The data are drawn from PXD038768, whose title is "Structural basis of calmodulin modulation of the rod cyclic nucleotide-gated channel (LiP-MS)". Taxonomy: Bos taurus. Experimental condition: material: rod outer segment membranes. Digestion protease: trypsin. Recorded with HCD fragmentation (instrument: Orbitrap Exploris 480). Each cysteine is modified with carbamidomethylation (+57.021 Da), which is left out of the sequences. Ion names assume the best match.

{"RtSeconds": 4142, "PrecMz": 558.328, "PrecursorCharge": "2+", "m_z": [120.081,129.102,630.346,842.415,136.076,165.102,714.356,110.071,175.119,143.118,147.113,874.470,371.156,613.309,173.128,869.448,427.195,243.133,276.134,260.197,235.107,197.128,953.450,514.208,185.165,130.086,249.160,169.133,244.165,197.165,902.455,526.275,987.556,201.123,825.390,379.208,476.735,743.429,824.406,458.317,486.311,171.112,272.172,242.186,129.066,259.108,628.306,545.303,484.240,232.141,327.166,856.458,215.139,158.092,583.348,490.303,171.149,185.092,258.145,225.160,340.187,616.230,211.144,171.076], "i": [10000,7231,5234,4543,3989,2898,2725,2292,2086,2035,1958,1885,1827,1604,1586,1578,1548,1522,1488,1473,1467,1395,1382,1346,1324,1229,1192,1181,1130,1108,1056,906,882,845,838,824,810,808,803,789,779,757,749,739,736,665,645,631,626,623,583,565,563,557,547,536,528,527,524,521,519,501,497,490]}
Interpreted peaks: 147.113 (y1 +K), 260.197 (y2 +L), 630.346 (y6), 743.429 (y7 +I), 874.470 (y8 +M), 987.556 (y9 +L), 242.186 (b2 +KL), 486.311 (b4 +MI), 856.458 (b8), 129.102 (y1-H2O), 130.086 (y1-NH3), 258.145 (y5-H2O 2+), 225.160 (b2-NH3), 458.317 (a4)
Candidates:
1. KLMIPSADLK (high)
Modifications: none | Molecular formula: C50H90N12O14S | Monoisotopic mass: 1114.6420 Da | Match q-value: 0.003 | Protein: Transporter (SLC6A11, E1BPI1) | Location: 584-593 | Protein's organism: Bos taurus | Order not fixed by the main ion series: P5-D8
Likely interfering peptide: FQQTSFFGR, 2+, precursor 559.27. Ions: 175.119 (y1), 232.141 (y2), 276.134 (b2), 379.208 (y3), 526.275 (y4), 613.309 (y5), 714.356 (y6), 842.415 (y7)